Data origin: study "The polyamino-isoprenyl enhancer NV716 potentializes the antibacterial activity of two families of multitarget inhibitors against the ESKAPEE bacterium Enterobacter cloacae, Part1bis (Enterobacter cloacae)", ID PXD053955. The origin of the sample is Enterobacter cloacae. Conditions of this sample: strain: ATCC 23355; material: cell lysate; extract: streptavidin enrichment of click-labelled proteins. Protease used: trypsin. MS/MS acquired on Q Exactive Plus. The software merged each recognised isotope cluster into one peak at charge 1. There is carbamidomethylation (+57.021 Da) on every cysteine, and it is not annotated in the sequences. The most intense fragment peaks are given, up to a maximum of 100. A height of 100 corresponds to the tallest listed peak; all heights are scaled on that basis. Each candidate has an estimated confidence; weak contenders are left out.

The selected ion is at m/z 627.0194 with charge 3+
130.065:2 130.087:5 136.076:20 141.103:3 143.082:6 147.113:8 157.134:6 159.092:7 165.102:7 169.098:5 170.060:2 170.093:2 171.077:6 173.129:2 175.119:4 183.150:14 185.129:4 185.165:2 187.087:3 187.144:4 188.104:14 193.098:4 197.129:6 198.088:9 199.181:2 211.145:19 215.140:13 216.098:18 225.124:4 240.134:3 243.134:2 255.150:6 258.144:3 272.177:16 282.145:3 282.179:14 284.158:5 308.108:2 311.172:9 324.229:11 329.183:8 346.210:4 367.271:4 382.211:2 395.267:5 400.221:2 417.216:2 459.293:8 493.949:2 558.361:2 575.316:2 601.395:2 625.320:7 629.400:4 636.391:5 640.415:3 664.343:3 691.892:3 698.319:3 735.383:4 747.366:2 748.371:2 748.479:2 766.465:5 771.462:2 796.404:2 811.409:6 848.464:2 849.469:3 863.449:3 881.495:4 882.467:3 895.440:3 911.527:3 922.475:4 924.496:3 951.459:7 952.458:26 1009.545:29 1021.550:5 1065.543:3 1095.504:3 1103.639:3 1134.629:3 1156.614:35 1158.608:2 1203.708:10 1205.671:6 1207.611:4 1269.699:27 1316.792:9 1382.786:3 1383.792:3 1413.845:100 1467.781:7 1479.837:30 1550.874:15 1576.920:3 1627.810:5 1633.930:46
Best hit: NTIAPLLFGADHAVLAQK
Match probability: 0.99
Also possible: none
Modifications: none; Elemental formula: C86H139N23O24; Calculated mass: 1878.0363 Da; Precursor error: +0.0 ppm; Matched intensity: 36%; Precursor neutral mass: 1878.036 Da
Fragment annotation:
mz,ion
130.087,y1-NH3
147.113,y1
188.104,a2
198.088,b2-H2O
216.098,b2
258.144,y2-NH3
282.179,IAP internal
311.172,b3-H2O
324.229,PLL internal
329.183,b3
346.210,y3
382.211,b4-H2O
395.267,IAPL internal
400.221,b4
459.293,y4
558.361,y5
629.400,y6
691.892,y13²⁺
766.465,y7
881.495,y8
1009.545,y10
1156.614,y11
1269.699,y12
1382.786,y13
1383.792,y13 13C
1479.837,y14
1550.874,y15